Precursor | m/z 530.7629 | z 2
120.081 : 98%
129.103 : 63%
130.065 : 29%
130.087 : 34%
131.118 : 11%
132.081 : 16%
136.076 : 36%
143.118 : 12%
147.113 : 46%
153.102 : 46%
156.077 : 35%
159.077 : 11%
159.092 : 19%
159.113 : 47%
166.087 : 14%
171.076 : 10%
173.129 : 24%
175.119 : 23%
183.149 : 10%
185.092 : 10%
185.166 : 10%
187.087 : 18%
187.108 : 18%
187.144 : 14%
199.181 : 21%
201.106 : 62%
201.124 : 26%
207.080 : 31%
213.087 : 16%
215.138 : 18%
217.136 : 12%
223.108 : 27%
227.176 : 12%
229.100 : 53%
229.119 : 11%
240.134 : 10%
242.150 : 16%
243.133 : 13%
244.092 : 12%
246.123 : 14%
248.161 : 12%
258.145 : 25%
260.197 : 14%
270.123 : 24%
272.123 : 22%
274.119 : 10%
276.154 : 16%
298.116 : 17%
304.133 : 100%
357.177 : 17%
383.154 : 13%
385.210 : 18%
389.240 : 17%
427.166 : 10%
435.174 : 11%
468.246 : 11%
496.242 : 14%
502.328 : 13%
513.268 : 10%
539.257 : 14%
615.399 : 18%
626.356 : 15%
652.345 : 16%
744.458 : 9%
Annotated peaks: y2 +MG 207.080, y3 +P 304.133, y4 +M 435.174, b2 +IQ 242.150, b3 +D 357.177, b5 +VG 513.268, b6 +L 626.356, b5-NH3 496.242
Candidate: IQDVGLMPMG - good
Modifications: none; Intensity explained: 15%; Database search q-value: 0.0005; Source protein: Large ribosomal subunit protein bL12m (Mrpl12, Q9DB15); Position in protein: 93-102; Protein's organism: Mus musculus; Observed mass: 1059.511 Da

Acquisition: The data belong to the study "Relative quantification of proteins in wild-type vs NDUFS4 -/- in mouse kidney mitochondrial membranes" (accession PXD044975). Origin (species): Mus musculus. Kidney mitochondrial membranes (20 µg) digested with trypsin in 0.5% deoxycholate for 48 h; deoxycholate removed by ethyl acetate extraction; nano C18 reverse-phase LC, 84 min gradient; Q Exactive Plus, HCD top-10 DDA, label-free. Sample details: material: kidney mitochondrial membranes; genotype: Ndufs4 knockout (-/-); health: Leigh syndrome model; time: age 4-5 weeks. Proteolysis: trypsin. Method used for fragmentation: HCD.